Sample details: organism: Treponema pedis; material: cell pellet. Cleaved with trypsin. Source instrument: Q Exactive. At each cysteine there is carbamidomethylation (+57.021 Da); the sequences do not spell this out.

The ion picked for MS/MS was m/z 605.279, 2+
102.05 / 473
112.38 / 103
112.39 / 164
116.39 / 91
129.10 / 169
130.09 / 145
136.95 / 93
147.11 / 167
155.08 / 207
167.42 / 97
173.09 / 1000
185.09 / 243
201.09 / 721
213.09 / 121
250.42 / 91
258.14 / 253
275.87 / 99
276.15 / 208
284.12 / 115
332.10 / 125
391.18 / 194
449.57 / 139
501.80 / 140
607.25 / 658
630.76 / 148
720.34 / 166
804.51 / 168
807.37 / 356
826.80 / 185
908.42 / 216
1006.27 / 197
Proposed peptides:
#1 AETTSLSEDEK, confident, 99%
Bonds covered: 8 of 10; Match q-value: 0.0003; Protein: Chaperonin GroEL (groEL, S5ZQ70); Stretches of unproven order: A1-E2, S7-E8
Fragment matches:
a2	173.09
b2	201.09
y5	607.25
immonium E	102.05
y7	807.37
y2-H2O	258.14
y8	908.42
y2	276.15
y3	391.18
y1-H2O	129.10
y1	147.11
y6	720.34
y1-NH3	130.09
b3-H2O	284.12